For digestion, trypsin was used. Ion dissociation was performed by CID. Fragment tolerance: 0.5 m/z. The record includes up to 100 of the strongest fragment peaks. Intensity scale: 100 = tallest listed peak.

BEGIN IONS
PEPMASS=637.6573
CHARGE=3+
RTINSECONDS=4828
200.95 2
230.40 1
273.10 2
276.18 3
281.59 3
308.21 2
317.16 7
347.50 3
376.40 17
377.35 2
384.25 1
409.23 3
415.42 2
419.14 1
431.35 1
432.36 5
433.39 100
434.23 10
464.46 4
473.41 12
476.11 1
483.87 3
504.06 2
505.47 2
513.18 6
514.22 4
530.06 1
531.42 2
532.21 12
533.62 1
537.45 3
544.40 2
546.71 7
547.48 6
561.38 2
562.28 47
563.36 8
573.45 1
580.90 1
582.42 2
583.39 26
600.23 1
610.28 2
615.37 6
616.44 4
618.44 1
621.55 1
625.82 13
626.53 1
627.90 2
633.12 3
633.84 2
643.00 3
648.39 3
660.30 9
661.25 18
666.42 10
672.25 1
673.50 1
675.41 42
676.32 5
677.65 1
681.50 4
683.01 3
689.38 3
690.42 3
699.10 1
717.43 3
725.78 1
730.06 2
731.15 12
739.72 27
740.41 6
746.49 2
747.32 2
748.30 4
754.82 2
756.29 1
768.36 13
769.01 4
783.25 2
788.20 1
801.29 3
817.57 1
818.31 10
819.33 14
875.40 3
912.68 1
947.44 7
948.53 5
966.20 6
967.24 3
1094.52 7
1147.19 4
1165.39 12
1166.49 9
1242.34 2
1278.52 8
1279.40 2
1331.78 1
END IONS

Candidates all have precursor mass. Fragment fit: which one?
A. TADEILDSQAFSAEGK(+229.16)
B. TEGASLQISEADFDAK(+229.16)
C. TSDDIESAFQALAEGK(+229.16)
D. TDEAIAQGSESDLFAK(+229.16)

TSDDIESAFQALAEGK(+229.16), candidate C.

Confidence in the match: 99%
Fragment ions:
- y1, 376.40
- y2, 433.39
- y3, 562.28
- y4++, 317.16
- y6++, 409.23
- y7++, 473.41
- y8++, 546.71
- y9++, 582.42
- y10++, 625.82
- y11++, 690.42
- b5, 532.21
- b6, 661.25
- b7, 748.30
- b8, 819.33
- b9, 966.20
- b9++, 483.87
- b10, 1094.52
- b11, 1165.39
- b11++, 583.39
- b12, 1278.52
- b13++, 675.41
- b14++, 739.72
- b15++, 768.36
- y3-H2O, 544.40
- y4-H2O, 615.37
- b8-H2O, 801.29
- b13-H2O++, 666.42
- a3, 276.18
- y1 iso1, 377.35
- y2 iso1, 434.23
- y3 iso1, 563.36
- b9 iso1, 967.24
- b11 iso1, 1166.49
- b12 iso1, 1279.40